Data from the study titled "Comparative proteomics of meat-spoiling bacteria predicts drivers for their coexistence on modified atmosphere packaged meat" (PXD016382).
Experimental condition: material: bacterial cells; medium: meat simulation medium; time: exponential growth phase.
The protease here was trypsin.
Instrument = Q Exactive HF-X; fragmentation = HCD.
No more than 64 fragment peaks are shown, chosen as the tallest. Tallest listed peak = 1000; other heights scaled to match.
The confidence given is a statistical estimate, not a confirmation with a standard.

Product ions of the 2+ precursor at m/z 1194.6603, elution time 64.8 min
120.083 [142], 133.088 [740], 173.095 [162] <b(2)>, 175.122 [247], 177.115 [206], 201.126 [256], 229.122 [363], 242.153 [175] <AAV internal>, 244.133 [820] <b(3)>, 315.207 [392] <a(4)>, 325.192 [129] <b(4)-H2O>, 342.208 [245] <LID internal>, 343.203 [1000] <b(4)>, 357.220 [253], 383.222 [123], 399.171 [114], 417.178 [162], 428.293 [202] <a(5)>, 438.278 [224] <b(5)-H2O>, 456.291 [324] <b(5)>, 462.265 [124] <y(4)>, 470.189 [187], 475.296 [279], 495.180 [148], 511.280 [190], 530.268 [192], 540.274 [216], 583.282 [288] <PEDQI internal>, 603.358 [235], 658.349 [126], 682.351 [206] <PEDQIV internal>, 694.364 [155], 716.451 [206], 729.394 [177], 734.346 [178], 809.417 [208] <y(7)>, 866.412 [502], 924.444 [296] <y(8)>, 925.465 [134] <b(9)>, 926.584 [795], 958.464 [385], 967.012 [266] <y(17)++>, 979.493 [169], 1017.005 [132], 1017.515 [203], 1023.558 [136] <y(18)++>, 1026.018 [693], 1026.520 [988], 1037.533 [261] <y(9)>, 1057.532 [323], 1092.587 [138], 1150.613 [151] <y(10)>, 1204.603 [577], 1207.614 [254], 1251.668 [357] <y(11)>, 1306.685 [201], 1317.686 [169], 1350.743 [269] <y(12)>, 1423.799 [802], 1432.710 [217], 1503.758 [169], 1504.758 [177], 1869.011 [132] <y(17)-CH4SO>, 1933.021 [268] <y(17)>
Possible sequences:
#1 TAAVLPEDQIVTLIDTM[Oxidation]VTDVK	0.90
PTMs: oxidation on M17 | Elemental formula: C104H178N24O37S | Mass error: +23.2 ppm | Matched intensity: 36% | Backbone bonds with an ion: 12 of 21 | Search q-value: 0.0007 | Source protein: DUF1129 domain-containing protein (BTBSAS_60091, A0A1D2JYV6) | Protein positions: 29-50 | Species: Brochothrix thermosphacta | Observed mass: 2387.306 Da | Residues the ladder does not order: T1-A2, P6-Q9, T16-V18, T19-K22